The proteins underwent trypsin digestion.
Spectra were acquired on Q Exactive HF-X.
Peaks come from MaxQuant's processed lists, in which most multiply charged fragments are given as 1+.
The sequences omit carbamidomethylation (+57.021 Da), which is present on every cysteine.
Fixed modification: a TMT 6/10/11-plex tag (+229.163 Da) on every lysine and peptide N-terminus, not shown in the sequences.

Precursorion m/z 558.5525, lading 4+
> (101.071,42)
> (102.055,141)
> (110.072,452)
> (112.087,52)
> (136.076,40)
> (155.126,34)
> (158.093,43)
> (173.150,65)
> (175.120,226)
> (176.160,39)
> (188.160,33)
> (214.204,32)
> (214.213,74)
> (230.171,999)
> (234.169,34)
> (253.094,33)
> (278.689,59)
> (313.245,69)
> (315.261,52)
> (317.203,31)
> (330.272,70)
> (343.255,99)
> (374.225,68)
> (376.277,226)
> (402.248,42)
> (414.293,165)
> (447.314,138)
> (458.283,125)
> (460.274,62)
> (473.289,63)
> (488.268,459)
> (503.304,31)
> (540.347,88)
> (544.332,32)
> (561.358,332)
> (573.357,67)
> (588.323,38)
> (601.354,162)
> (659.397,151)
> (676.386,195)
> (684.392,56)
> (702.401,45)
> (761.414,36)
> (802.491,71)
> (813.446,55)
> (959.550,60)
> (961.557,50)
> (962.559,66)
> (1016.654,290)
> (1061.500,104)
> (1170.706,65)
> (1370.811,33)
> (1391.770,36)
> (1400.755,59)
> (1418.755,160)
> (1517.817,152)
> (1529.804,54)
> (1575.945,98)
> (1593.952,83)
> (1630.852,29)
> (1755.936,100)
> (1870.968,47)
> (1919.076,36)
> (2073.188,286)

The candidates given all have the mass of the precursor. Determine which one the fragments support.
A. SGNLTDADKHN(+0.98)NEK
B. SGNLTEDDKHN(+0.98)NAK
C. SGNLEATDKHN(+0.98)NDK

It's B: SGNLTEDDKHN(+0.98)NAK. How many b and y ions match? 8 for A, 16 for B and 6 for C.

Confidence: 0.98
Identified fragments: 102.055 = imm(E) | 110.072 = imm(H) | 230.171 = tag ion | 317.203 = b1 | 374.225 = b2 | 376.277 = y1 | 447.314 = y2 | 460.274 = a3 | 488.268 = b3 | 544.332 = y3-NH3 | 561.358 = y3 | 573.357 = a4 | 588.323 = internal DDK | 601.354 = b4 | 676.386 = y4 | 684.392 = b5-H2O | 702.401 = b5 | 813.446 = y5 | 1061.500 = b8 | 1170.706 = y6 | 1400.755 = y8 | 1418.755 = b9 | 1529.804 = y9 | 1630.852 = y10